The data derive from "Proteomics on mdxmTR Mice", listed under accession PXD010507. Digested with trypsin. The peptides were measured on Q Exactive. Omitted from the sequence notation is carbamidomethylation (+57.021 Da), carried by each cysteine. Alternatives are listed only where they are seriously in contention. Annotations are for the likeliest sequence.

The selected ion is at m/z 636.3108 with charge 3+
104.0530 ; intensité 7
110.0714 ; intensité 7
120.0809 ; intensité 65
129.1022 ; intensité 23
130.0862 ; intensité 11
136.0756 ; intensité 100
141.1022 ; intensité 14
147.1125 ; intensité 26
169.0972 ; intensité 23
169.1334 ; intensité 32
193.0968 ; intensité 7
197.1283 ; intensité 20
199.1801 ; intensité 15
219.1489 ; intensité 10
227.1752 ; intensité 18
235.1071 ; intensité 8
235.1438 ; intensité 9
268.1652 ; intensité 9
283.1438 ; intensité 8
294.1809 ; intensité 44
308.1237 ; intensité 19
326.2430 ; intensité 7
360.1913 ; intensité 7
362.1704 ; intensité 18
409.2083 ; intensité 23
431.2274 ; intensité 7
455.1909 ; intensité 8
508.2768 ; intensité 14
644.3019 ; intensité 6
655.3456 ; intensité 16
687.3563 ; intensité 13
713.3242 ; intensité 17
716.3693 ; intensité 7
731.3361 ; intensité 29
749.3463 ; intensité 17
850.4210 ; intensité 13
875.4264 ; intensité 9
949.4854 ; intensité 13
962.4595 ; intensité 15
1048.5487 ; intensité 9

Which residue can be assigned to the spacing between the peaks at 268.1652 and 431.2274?
Observed difference: 163.0622. Matching residue: tyrosine (Y). Residue mass: 163.0633.

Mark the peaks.
y1 147.1125
y2 294.1809
y3 409.2083
y4 508.2768
y5 655.3456
y7 875.4264
y8 962.4595
b2 169.0972
b3 268.1652
b4 431.2274
b8 749.3463
y1-H2O 129.1022
y1-NH3 130.0862
b7-H2O 644.3019
b8-H2O 731.3361
a2 141.1022
PV-CO internal 169.1334
PV internal 197.1283
YSG internal 308.1237
PVY internal 360.1913
FVD internal 362.1704
SGYF internal 455.1909
imm F 120.0809
imm Y 136.0756

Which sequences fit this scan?
1) APVYSGSSPVSGYFVDFK, 0.99

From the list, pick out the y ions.
y1, y2, y3, y4, y5, y7 and y8.

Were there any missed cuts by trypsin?
No missed cleavages.